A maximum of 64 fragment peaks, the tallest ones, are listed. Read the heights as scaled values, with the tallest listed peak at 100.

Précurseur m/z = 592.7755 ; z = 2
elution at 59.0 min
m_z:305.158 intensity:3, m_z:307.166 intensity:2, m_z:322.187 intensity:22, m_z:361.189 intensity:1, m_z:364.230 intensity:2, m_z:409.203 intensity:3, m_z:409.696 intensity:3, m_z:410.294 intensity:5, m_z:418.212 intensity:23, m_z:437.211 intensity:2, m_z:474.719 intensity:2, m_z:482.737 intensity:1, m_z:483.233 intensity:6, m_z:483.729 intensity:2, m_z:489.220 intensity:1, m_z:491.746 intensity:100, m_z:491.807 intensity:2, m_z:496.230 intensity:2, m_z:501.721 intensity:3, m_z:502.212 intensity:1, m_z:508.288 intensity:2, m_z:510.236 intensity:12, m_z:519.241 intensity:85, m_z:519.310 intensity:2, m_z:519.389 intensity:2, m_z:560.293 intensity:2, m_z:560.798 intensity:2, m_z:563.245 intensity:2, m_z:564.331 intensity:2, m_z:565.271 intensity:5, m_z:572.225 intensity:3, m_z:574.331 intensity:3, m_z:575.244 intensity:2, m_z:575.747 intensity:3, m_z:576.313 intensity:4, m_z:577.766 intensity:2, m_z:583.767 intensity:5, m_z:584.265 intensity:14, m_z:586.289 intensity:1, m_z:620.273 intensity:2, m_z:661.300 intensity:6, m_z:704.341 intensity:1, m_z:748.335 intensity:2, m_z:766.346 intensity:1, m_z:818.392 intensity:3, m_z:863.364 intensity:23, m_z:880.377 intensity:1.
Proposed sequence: SDFNRQDRF
Chance of being right: 0.99
Chemical formula: C50H73N17O17
Calculated monoisotopic mass: 1183.5370 Da
Intensity explained: 62%
Cleavages seen: 7 of 8
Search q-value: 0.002
Protein match: Scaffold attachment factor B1 (SAFB, Q15424)
Position in protein: 738-746
Species: Homo sapiens
Observed mass: 1183.536 Da
Peak assignments:
m_z:305.158 intensity:3 annotation:y2-NH3, m_z:307.166 intensity:2 annotation:?, m_z:322.187 intensity:22 annotation:y2, m_z:361.189 intensity:1 annotation:y5²⁺, m_z:364.230 intensity:2 annotation:?, m_z:409.203 intensity:3 annotation:y6-H2O²⁺, m_z:409.696 intensity:3 annotation:y6-NH3²⁺, m_z:410.294 intensity:5 annotation:?, m_z:418.212 intensity:23 annotation:y6²⁺, m_z:437.211 intensity:2 annotation:y3, m_z:474.719 intensity:2 annotation:?, m_z:482.737 intensity:1 annotation:y7-H2O²⁺, m_z:483.233 intensity:6 annotation:y7-NH3²⁺, m_z:483.729 intensity:2 annotation:?, m_z:489.220 intensity:1 annotation:?, m_z:491.746 intensity:100 annotation:y7²⁺, m_z:491.807 intensity:2 annotation:?, m_z:496.230 intensity:2 annotation:?, m_z:501.721 intensity:3 annotation:b8-NH3²⁺, m_z:502.212 intensity:1 annotation:?, m_z:508.288 intensity:2 annotation:?, m_z:510.236 intensity:12 annotation:b8²⁺, m_z:519.241 intensity:85 annotation:?, m_z:519.310 intensity:2 annotation:?, m_z:519.389 intensity:2 annotation:?, m_z:560.293 intensity:2 annotation:?, m_z:560.798 intensity:2 annotation:?, m_z:563.245 intensity:2 annotation:?, m_z:564.331 intensity:2 annotation:?, m_z:565.271 intensity:5 annotation:y4, m_z:572.225 intensity:3 annotation:?, m_z:574.331 intensity:3 annotation:?, m_z:575.244 intensity:2 annotation:?, m_z:575.747 intensity:3 annotation:?, m_z:576.313 intensity:4 annotation:?, m_z:577.766 intensity:2 annotation:?, m_z:583.767 intensity:5 annotation:precursor-H2O²⁺, m_z:584.265 intensity:14 annotation:precursor-NH3²⁺, m_z:586.289 intensity:1 annotation:?, m_z:620.273 intensity:2 annotation:b5, m_z:661.300 intensity:6 annotation:?, m_z:704.341 intensity:1 annotation:y5-NH3, m_z:748.335 intensity:2 annotation:b6, m_z:766.346 intensity:1 annotation:?, m_z:818.392 intensity:3 annotation:y6-NH3, m_z:863.364 intensity:23 annotation:b7, m_z:880.377 intensity:1 annotation:?.

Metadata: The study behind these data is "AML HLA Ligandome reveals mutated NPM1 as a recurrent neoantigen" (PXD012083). The specimen is from Homo sapiens. Sample conditions: material: peripheral blood mononuclear cells; clinical group: acute myeloid leukemia; extract: HLA-bound peptides (immunoprecipitation). Measurement was carried out with no protease digestion. Tandem mass spectra were obtained by CID.